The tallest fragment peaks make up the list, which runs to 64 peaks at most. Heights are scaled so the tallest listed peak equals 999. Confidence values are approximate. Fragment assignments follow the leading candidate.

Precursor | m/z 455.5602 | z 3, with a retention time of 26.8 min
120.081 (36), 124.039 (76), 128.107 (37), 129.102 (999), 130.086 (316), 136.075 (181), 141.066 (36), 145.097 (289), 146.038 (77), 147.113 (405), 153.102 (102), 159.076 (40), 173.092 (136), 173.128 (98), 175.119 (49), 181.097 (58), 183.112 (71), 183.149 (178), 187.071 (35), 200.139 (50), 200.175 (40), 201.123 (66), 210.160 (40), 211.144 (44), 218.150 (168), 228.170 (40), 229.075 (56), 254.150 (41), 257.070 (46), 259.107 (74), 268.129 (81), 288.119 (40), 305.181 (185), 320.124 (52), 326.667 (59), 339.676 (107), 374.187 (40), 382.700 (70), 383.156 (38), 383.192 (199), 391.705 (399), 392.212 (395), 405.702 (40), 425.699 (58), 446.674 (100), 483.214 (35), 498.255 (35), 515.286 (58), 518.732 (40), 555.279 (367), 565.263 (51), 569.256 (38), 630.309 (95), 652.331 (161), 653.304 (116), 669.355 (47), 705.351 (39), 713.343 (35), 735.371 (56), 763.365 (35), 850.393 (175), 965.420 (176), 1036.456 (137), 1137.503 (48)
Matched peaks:
- 147.113: y1+
- 218.150: y2+
- 305.181: y3+
- 392.212: y4+
- 555.279: y5+
- 652.331: y6+
- 326.667: y6++
- 735.371: y7+
- 850.393: y8+
- 425.699: y8++
- 965.420: y9+
- 483.214: y9++
- 1036.456: y10+
- 518.732: y10++
- 1137.503: y11+
- 569.256: y11++
- 228.170: b2+
- 515.286: b5+
- 630.309: b6+
- 713.343: b7+
- 405.702: b8++
- 129.102: y1-H2O+
- 130.086: y1-NH3+
- 200.139: y2-H2O+
- 201.123: y2-NH3+
- 210.160: b2-H2O+
- 211.144: b2-NH3+
- 498.255: b5-NH3+
- 565.263: b11-H2O++
- 200.175: a2+
- 141.066: internal-SA-H2O
- 145.097: internal-TA-CO
- 153.102: internal-T(-18.01)P-CO
- 159.076: internal-SA
- 173.092: internal-TA
- 181.097: internal-T(-18.01)P
- 187.071: internal-AD
- 288.119: internal-TAD
- 136.075: Imm-Y
Suggested sequence: KVTADDT(-18.01)PYSSAK (good)
Mass error: -2.3 ppm | Matched intensity: 71% | Cleavages seen: 11 of 12 | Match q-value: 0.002 | Source protein: RNA helicase (AXG93_1923s1700, A0A176VDJ7) | Species: Marchantia polymorpha | Order not fixed by the main ion series: K1-V2

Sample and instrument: Organism: Marchantia polymorpha. Proteins were cut into peptides with trypsin. Acquisition: HCD on Orbitrap Exploris 480.